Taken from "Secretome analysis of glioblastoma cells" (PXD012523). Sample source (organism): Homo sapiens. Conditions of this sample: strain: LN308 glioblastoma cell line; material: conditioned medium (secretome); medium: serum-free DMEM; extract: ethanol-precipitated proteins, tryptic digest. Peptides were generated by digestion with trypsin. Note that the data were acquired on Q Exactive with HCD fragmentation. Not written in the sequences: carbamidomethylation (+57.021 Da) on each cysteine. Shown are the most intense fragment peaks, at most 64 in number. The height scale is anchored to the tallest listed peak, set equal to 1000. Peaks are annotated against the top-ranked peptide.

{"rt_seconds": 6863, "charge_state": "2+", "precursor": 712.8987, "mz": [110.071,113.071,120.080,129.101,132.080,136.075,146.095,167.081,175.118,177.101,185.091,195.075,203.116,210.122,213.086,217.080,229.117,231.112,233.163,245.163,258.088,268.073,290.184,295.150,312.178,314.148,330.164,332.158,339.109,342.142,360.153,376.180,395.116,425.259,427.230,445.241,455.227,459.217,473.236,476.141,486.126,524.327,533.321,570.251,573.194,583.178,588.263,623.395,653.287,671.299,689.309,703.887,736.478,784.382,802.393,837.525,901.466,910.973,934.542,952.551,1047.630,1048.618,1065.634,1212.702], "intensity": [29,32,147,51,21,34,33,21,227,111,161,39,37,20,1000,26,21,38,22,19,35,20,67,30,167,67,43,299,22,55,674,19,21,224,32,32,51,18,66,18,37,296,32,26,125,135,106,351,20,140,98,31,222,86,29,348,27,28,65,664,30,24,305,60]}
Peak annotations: 175.118 y1, 312.178 y2, 425.259 y3, 524.327 y4, 623.395 y5, 736.478 y6, 837.525 y7, 952.551 y8, 1065.634 y9, 533.321 y9++, 1212.702 y10, 213.086 b2, 360.153 b3, 473.236 b4, 588.263 b5, 689.309 b6, 802.393 b7, 901.466 b8, 295.150 y2-NH3, 934.542 y8-H2O, 1047.630 y9-H2O, 195.075 b2-H2O, 342.142 b3-H2O, 455.227 b4-H2O, 570.251 b5-H2O, 671.299 b6-H2O, 784.382 b7-H2O, 185.091 a2, 332.158 a3, 445.241 a4, 703.887 p-H2O++, 217.080 int. DT, 229.117 int. LD, 330.164 int. LDT, 110.071 imm H, 120.080 imm F
Possible peptides:
#1 (+26)-EGFLDTLVVLHR [85%]
Theoretical neutral mass: 1423.7823 Da | Explained intensity: 85% | Bond coverage: 10 of 11 | Precursor neutral mass: 1423.783 Da